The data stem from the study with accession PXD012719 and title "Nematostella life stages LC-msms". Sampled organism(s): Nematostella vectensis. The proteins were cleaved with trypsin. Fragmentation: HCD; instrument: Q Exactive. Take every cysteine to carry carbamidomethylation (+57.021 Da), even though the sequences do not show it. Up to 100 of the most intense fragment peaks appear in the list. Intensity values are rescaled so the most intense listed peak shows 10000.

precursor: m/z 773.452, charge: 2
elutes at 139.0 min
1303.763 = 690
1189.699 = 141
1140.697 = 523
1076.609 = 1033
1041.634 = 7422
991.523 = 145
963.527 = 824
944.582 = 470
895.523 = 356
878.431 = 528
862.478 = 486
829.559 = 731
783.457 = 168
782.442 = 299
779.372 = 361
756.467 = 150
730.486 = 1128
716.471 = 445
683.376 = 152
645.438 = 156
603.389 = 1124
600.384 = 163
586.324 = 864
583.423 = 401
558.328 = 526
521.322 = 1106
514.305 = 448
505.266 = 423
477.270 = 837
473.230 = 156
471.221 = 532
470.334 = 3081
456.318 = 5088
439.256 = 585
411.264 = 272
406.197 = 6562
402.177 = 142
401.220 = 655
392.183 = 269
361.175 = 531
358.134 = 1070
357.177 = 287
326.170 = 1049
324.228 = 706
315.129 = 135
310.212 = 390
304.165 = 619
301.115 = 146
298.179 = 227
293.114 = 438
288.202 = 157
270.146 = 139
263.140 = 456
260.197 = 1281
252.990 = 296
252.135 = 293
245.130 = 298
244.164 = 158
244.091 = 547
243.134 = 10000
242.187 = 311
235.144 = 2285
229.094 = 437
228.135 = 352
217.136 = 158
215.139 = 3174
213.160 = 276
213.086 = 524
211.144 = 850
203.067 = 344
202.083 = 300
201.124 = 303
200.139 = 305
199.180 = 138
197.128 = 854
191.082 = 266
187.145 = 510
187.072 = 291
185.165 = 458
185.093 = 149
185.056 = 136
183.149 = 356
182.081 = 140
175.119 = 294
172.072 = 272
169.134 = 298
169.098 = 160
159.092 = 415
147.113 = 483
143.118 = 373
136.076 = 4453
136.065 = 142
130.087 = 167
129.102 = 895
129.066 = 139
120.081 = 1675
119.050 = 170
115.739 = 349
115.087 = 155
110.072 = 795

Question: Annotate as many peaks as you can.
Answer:
147.113	y(1)
260.197	y(2)
456.318	y(4)
603.389	y(5)
716.471	y(6)
829.559	y(7)
944.582	y(8)
1041.634	y(9)
521.322	y(9)(2+)
1140.697	y(10)
1303.763	y(11)
243.134	b(2)
406.197	b(3)
505.266	b(4)
129.102	y(1)-H2O
130.087	y(1)-NH3
242.187	y(2)-H2O
215.139	a(2)
477.270	a(4)
169.134	int. VP-CO
185.093	int. PD-CO
185.165	int. VL-CO
197.128	int. VP
213.086	int. PD
213.160	int. VL
235.144	int. YV-CO
245.130	int. FP
263.140	int. YV
293.114	int. EY
310.212	int. PVL
326.170	int. PDL
392.183	int. EYV
439.256	int. PDLL
586.324	int. PDLLF
683.376	int. PDLLFP
120.081	Imm-F
136.076	Imm-Y

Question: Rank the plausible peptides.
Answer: LEYVPDLLFPVLK (0.99)

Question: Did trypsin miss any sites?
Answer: No site was missed.

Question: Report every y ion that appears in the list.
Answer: y1, y2, y4, y5, y6, y7, y8, y9, y10 and y11.